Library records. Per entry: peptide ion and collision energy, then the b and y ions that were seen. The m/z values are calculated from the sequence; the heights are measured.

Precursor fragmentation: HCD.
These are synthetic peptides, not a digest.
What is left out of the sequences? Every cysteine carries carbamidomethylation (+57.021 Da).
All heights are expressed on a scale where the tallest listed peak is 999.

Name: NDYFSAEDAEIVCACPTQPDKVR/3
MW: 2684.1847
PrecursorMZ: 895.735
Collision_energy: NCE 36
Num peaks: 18
175.119 230 y1
230.077 999 b2
393.140 919 b3
402.282 400 y3
550.779 60 y9++
614.362 629 y5
666.313 90 y11++
698.278 60 b6
742.421 60 y6
843.468 110 y7
940.521 879 y8
1073.499 50 y19++
1100.552 460 y9
1171.589 340 y10
1331.620 689 y11
1430.688 470 y12
1543.772 140 y13
1672.815 60 y14

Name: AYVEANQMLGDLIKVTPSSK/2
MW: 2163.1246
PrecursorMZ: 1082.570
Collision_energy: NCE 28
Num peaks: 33
234.145 70 y2
235.108 270 b2
321.177 30 y3
334.176 140 b3
418.230 999 y4
463.219 120 b4
519.277 749 y5
534.256 130 b5
648.299 140 b6
746.441 410 y7
758.924 30 y14++
776.357 210 b7
815.945 150 y15++
851.464 250 y16++
859.525 120 y8
907.398 120 b8
915.985 290 y17++
965.519 200 y18++
966.001 240 b18++
972.609 190 y9
1020.482 110 b9
1087.636 130 y10
1144.657 529 y11
1192.530 40 b11
1257.741 350 y12
1305.614 30 b12
1388.782 270 y13
1418.698 30 b13
1516.840 70 y14
1630.883 90 y15
1645.862 120 b15
1701.920 30 y16
1746.909 70 b16

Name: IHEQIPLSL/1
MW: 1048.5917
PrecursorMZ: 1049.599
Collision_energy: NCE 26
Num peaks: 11
251.150 50 b2
380.193 60 b3
429.271 110 y4
508.251 320 b4
542.355 40 y5
621.336 999 b5
670.413 10 y6
718.388 30 b6
831.472 70 b7
918.504 90 b8
936.515 20 y8

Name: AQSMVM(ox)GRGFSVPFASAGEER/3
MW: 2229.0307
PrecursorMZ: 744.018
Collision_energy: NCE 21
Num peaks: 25
200.103 166 b2
287.135 37 b3
482.230 999 y9++
490.226 74 y4
531.764 37 y10++
541.250 37 b10++
561.263 37 y5
584.766 92 b11++
634.300 278 b12++
648.295 92 y6
682.826 19 b13++
719.332 130 y7
756.360 37 b14++
783.887 37 y15++
791.879 37 b15++
835.395 19 b16++
857.404 74 y16++
866.400 55 y8
906.939 74 y17++
963.453 777 y9
972.459 55 y18++
1015.975 333 y19++
1149.553 19 y11
1168.524 19 b11
1267.592 314 b12

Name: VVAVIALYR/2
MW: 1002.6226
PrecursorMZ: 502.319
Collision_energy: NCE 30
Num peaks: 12
175.119 30 y1
199.144 380 b2
270.181 290 b3
318.197 20 y5++
338.182 30 y2
369.250 60 b4
451.266 50 y3
522.303 240 y4
635.388 410 y5
734.456 220 y6
805.493 999 y7
904.561 60 y8

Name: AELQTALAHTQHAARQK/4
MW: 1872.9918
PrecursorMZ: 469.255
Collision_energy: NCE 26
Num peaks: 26
147.113 20 y1
201.087 509 b2
287.177 20 y5++
314.171 50 b3
355.706 30 y6++
359.528 20 y9+++
383.207 20 y10+++
419.736 40 y7++
420.902 60 y11+++
444.581 70 y12+++
470.260 60 y8++
478.264 290 y13+++
502.310 40 y4
520.950 100 y14+++
538.789 150 y9++
558.645 370 y15+++
573.347 50 y5
574.308 220 y10++
601.659 30 y16+++
630.850 260 y11++
666.368 280 y12++
710.406 30 y6
716.892 999 y13++
780.921 120 y14++
838.464 10 y7
939.512 20 y8

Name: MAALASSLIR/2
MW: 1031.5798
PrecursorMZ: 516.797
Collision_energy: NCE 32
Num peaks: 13
175.119 80 y1
203.085 470 b2
274.122 629 b3
288.203 30 y2
380.240 20 y7++
387.206 40 b4
401.287 20 y3
488.319 80 y4
575.351 480 y5
646.388 999 y6
759.472 440 y7
830.509 709 y8
901.547 290 y9

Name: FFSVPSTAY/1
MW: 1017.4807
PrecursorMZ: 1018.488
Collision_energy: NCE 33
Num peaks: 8
182.081 90 y1
253.118 90 y2
295.144 370 b2
354.166 120 y3
382.176 360 b3
441.198 80 y4
538.251 999 y5
637.319 50 y6

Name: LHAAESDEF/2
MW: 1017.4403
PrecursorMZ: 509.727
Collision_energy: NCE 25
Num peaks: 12
166.086 869 y1
251.150 90 b2
261.637 10 b5++
295.129 70 y2
322.187 90 b3
362.667 50 b7++
393.224 80 b4
427.188 50 b8++
522.267 210 b5
609.299 100 b6
724.326 569 b7
853.369 999 b8

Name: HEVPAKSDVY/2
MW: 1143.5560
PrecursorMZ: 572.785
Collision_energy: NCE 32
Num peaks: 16
182.081 450 y1
267.109 999 b2
281.150 130 y2
331.685 50 b6++
366.177 749 b3
375.201 120 b7++
432.714 879 b8++
482.248 400 b9++
534.267 300 b5
611.304 100 y5
662.362 100 b6
779.393 529 y7
864.421 100 b8
878.462 330 y8
963.489 50 b9
1007.504 140 y9